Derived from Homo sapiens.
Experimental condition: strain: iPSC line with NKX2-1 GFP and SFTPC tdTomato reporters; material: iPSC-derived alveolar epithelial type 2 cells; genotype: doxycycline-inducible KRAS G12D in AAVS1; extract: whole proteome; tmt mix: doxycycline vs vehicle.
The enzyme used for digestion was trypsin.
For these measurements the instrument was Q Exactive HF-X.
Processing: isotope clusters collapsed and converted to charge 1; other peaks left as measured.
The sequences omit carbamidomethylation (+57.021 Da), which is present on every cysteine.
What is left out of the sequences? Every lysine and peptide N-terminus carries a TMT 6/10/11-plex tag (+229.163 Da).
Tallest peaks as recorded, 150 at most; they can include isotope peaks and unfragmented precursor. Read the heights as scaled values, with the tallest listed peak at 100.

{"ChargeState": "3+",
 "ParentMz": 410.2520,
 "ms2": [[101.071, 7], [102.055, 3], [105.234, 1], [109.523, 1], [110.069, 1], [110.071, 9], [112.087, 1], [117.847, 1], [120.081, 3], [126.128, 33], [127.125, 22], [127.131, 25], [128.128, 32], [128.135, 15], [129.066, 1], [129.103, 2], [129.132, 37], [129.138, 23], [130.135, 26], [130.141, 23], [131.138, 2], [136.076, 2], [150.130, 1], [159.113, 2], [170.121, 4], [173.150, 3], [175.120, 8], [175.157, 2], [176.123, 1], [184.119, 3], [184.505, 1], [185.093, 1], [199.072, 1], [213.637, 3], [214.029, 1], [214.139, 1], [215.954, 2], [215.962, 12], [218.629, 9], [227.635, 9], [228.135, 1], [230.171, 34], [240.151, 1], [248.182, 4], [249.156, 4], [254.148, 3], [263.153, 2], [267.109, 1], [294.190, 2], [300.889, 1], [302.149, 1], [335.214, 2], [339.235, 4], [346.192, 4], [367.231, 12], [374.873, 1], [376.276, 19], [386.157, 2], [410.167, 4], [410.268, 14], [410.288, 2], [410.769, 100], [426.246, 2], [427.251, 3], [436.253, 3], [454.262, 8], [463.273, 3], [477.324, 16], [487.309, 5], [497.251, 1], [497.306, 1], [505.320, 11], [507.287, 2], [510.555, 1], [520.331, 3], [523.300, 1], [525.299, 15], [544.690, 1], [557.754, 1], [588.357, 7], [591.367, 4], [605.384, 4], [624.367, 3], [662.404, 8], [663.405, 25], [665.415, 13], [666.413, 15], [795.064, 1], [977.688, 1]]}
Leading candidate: HSAVQTK, probability 0.98
Theoretical neutral mass: 1227.7341 Da; Explained intensity: 58%; Backbone bonds with an ion: 6 of 6; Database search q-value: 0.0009; From protein: Tyrosine-protein phosphatase non-receptor type 12 (PTPN12, Q05209); Residues whose order the peaks leave open: none
Marked peaks: 376.28 -> y(1), 477.32 -> y(2), 605.38 -> y(3), 367.23 -> b(1), 184.12 -> b(1) 2+, 454.26 -> b(2), 227.64 -> b(2) 2+, 525.30 -> b(3), 263.15 -> b(3) 2+, 624.37 -> b(4), 588.36 -> y(3)-NH3, 294.19 -> y(3)-H2O 2+, 436.25 -> b(2)-H2O, 218.63 -> b(2)-H2O 2+, 507.29 -> b(3)-H2O, 254.15 -> b(3)-H2O 2+, 339.24 -> a(1), 497.31 -> a(3), 101.07 -> immonium Q, 110.07 -> immonium H, 230.17 -> intact tag, 126.13 -> reporter ion, 127.13 -> reporter ion, 127.13 -> reporter ion, 128.13 -> reporter ion, 128.14 -> reporter ion, 129.13 -> reporter ion, 129.14 -> reporter ion, 130.14 -> reporter ion, 130.14 -> reporter ion, 131.14 -> reporter ion, 228.14 -> b(2) 2+ isotope